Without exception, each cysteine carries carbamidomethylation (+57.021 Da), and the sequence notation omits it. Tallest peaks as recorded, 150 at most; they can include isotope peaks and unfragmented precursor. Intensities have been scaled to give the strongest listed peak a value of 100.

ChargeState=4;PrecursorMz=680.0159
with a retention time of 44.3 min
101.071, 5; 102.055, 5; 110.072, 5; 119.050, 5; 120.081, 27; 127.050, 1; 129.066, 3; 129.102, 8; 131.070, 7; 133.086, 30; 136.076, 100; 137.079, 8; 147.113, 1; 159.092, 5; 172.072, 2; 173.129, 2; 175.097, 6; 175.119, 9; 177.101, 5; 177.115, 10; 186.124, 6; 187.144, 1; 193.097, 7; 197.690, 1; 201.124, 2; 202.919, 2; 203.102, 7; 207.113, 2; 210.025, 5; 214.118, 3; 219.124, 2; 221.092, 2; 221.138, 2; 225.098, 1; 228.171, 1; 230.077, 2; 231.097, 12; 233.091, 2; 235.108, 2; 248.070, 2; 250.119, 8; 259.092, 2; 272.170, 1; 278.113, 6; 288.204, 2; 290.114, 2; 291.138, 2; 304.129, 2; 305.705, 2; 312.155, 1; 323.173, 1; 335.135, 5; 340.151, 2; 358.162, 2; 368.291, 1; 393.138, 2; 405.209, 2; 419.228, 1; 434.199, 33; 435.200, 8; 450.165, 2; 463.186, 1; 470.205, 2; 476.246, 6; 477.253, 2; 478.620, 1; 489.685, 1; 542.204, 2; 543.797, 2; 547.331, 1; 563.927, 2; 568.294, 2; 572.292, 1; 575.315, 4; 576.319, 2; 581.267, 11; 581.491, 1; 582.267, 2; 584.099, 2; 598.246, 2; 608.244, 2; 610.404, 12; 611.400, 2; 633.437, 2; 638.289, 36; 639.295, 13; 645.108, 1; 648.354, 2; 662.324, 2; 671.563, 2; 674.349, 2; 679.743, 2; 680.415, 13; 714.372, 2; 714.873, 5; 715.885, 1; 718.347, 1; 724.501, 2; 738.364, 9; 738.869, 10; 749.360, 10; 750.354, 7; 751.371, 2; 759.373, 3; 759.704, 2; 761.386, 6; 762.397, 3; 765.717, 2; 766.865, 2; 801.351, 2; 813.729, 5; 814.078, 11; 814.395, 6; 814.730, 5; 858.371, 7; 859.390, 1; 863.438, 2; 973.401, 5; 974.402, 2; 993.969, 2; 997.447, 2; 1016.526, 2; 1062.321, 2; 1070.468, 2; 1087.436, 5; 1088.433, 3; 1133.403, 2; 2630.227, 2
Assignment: GAYGGGYGGYDDYNGYNDGYGFGSDR, very likely, 90%
PTMs: none | Chemical formula: C119H149N31O44 | Monoisotopic mass: 2716.0375 Da | Mass error: -1.1 ppm | Cleavages seen: 11 of 25 | Source protein: Heterogeneous nuclear ribonucleoprotein H (HNRNPH1, P31943) | Measured neutral mass: 2716.034 Da | Order not shown by the fragments: G1-A2, Y3-G6, Y7-D12, Y13-Y16, G23-D25
Fragment ions: immonium Y = 136.076; y6+ = 638.289; y4+ = 434.199; immonium F = 120.081; y6+ isotope = 639.295; y5+ = 581.267; y1+ = 175.119; a6+ = 435.200; immonium Y isotope = 137.079; YN-CO internal = 250.119; YG-CO internal = 193.097; y8+ = 858.371; YN internal = 278.113; a2+ = 101.071; y10+ = 1087.436; YNG internal = 335.135; y9+ = 973.401; b2+ = 129.066; y10+ isotope = 1088.433; y9+ isotope = 974.402; AY-CO internal = 207.113; ND internal = 230.077; y7+ = 801.351; y5+ isotope = 582.267; b7-H2O+ = 608.244; b12+ = 1133.403; y5++ = 291.138; DYN internal = 393.138; YG internal = 221.092; AY internal = 235.108; NG internal = 172.072; b6+ = 463.186

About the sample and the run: Species: Homo sapiens. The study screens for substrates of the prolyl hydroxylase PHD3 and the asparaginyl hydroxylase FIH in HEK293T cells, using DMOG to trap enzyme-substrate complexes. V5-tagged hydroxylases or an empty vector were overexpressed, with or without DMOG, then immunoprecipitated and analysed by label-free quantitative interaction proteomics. Conditions of this sample: strain: HEK293T; medium: DMEM with 10% fetal calf serum and 2 mM glutamine; method: Q Exactive, HCD, label-free. Enzyme: trypsin. These are HCD spectra.